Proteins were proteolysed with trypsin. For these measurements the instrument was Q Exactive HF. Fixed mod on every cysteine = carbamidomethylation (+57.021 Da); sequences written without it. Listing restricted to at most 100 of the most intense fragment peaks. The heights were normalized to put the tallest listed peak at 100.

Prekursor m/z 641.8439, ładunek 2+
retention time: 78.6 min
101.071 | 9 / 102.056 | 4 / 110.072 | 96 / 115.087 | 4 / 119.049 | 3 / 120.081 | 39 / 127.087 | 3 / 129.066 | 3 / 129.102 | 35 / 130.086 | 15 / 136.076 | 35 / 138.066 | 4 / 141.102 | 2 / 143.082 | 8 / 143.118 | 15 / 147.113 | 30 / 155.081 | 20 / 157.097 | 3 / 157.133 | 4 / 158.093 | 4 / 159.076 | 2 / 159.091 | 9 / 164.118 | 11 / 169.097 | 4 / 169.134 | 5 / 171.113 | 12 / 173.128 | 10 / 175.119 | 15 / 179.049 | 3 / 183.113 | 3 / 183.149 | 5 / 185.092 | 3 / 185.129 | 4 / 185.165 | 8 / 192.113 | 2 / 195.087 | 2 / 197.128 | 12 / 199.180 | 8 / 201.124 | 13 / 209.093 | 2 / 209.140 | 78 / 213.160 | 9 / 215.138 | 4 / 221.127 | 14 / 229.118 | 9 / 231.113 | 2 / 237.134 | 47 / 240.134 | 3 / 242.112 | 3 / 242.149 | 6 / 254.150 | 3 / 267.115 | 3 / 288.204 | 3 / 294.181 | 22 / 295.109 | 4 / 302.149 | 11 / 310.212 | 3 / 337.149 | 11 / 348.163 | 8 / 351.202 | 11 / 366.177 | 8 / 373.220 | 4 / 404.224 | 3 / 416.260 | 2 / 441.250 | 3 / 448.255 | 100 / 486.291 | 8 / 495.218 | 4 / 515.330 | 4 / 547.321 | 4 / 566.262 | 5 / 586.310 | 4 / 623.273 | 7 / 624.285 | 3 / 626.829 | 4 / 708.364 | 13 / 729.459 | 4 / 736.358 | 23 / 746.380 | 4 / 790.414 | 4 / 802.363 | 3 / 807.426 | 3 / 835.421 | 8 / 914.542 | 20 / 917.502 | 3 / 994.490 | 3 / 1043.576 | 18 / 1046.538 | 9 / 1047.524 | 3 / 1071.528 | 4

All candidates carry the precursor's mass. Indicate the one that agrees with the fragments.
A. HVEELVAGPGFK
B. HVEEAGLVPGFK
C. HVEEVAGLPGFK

Answer: B
Matches among the b and y ions: 10 for A, 14 for B and 10 for C.

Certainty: near certain, 99%
What each peak is: 147.113 = y1 +K; 294.181 = y2 +F; 351.202 = y3 +G; 448.255 = y4 +P; 547.321 = y5 +V; 917.502 = y9; 1046.538 = y10 +E; 237.134 = b2 +HV; 366.177 = b3 +E; 495.218 = b4 +E; 566.262 = b5 +A; 623.273 = b6 +G; 736.358 = b7 +L; 835.421 = b8 +V; 129.102 = y1-H2O; 130.086 = y1-NH3; 348.163 = b3-H2O; 209.140 = a2; 708.364 = a7; 101.071 = int. AG-CO; 127.087 = int. PG-CO; 129.066 = int. AG; 143.118 = int. GL-CO; 155.081 = int. PG; 169.134 = int. VP-CO; 171.113 = int. GL; 185.165 = int. LV-CO; 197.128 = int. VP; 201.124 = int. VE-CO; 213.160 = int. LV; 229.118 = int. VE; 242.149 = int. AGL; 254.150 = int. VPG; 302.149 = int. PGF; 310.212 = int. LVP; 102.056 = imm. E; 110.072 = imm. H; 120.081 = imm. F